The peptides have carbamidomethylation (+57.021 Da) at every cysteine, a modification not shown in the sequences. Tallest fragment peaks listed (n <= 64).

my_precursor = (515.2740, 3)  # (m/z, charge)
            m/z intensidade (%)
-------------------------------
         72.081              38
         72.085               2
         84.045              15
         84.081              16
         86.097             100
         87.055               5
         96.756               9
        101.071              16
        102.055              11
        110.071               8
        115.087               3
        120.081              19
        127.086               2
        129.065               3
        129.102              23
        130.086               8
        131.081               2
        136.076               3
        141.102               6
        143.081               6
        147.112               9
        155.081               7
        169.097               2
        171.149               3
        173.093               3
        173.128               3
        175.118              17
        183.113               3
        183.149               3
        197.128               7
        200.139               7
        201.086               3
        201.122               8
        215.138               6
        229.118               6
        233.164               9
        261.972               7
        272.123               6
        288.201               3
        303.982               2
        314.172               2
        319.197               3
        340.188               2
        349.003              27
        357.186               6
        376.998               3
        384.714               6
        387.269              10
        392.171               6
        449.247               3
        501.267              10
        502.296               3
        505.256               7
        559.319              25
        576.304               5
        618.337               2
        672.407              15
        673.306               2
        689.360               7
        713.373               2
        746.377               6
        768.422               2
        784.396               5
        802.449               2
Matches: {"GDGKIDSAQLGDVLR": "very high"}
Chemical formula: C64H110N20O24 | Calculated mass: 1542.8002 Da | Error: -0.0 ppm | Explained intensity: 47% | Cleavages seen: 7 of 14 | Source protein: EF-hand domain-containing protein (TRIADDRAFT_60842, B3S9B3)
Fragment annotation:
y1 175.118
y2 288.201
y3 387.269
y4 502.296
y5 559.319
y6 672.407
b7 673.306
internal GDV 272.123
imm. V 72.081
imm. Q-NH3 84.045
imm. K-NH3 84.081
imm. L/I 86.097
imm. Q 101.071

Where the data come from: The sample is from Trichoplax sp. H2. Recorded for this sample: material: whole animals. Proteolytic enzyme: trypsin. Setup: Q Exactive, HCD.